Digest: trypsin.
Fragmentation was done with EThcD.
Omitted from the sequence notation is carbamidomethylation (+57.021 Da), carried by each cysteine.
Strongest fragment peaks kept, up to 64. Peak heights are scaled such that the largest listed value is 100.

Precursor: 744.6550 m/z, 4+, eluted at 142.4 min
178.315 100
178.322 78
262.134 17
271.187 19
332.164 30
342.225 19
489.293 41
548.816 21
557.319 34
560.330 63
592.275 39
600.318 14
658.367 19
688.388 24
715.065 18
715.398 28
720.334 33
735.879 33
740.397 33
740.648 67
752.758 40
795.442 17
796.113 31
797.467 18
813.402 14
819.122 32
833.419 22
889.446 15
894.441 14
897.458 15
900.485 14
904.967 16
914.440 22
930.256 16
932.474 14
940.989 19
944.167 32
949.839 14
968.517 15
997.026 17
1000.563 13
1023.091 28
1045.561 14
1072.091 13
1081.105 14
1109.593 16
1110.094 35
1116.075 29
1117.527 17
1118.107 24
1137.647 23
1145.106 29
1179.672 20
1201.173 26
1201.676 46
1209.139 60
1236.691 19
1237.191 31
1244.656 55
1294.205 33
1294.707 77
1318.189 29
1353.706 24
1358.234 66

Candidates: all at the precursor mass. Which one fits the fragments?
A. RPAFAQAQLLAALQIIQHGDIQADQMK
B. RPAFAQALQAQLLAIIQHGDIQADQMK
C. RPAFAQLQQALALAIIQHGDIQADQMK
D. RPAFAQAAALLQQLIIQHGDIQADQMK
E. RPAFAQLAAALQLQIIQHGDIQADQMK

A: RPAFAQAQLLAALQIIQHGDIQADQMK.

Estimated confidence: firm
Identified fragments:
m/z 262.134: z2+
m/z 271.187: c2+
m/z 342.225: c3+
m/z 489.293: c4+
m/z 548.816: b10++
m/z 560.330: c5+
m/z 592.275: y5+
m/z 688.388: c6+
m/z 715.065: b20+++
m/z 715.398: b20+++ isotope
m/z 720.334: y6+
m/z 740.397: prec-NH3++++
m/z 740.648: prec-NH3++++ isotope
m/z 752.758: b21+++
m/z 795.442: b22+++
m/z 819.122: b23+++
m/z 833.419: y7+
m/z 904.967: y16++
m/z 932.474: z17++
m/z 997.026: y18++
m/z 1000.563: c9+
m/z 1023.091: c19++
m/z 1045.561: z19++
m/z 1072.091: b20++
m/z 1109.593: z20++
m/z 1110.094: z20++ isotope
m/z 1145.106: z21++
m/z 1201.173: c22++
m/z 1201.676: c22++ isotope
m/z 1209.139: z22++
m/z 1236.691: c23++
m/z 1237.191: c23++ isotope
m/z 1244.656: z23++
m/z 1294.205: c24++
m/z 1294.707: c24++ isotope
m/z 1318.189: z24++
m/z 1353.706: z25++
m/z 1358.234: c25++